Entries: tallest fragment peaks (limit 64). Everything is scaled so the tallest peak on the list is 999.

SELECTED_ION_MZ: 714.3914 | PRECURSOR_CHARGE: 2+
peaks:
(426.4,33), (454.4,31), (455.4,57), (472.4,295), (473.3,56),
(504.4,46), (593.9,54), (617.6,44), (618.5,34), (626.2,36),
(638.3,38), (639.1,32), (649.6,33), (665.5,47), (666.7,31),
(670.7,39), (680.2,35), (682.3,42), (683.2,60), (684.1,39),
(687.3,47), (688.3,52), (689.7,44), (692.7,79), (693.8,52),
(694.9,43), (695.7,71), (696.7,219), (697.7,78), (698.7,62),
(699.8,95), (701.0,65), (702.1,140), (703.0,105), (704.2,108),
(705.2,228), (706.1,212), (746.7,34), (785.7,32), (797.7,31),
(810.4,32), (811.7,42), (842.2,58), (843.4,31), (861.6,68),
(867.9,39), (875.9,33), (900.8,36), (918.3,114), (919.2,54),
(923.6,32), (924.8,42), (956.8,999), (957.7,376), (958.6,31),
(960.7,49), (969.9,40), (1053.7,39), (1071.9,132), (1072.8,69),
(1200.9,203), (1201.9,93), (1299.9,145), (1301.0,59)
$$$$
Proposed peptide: KVEDPELLESIR (firm, 99%)
PTMs: none
Theoretical neutral mass: 1426.7668 Da
Mass error: +1.0 ppm
Matched intensity: 47%
Bond coverage: 6 of 11
Identified fragments: y4 (504.4); y5 +L (617.6); y8 +PEL (956.8); y9 +D (1071.9); y10 +E (1200.9); y11 +V (1299.9); b4 (472.4); b7 +PEL (811.7); b8 +L (924.8); b4-H2O (454.4); b4-NH3 (455.4); b4 isotope (473.3); y8 isotope (957.7); y9 isotope (1072.8); y10 isotope (1201.9); y11 isotope (1301.0)

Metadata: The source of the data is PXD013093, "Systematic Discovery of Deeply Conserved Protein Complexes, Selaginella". Organism: Selaginella moellendorffii. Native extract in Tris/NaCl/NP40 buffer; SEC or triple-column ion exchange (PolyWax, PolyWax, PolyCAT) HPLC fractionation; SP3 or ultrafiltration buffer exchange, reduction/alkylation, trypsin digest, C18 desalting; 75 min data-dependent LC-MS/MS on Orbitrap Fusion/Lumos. Experimental condition: run type: fraction series; material: green tissue; extract: native protein extract, size exclusion chromatography; fraction: SEC fraction 20. Protein digestion was performed with trypsin. Which instrument? Orbitrap Fusion Lumos. Fragments were measured at unit resolution, so match them within 0.5 m/z.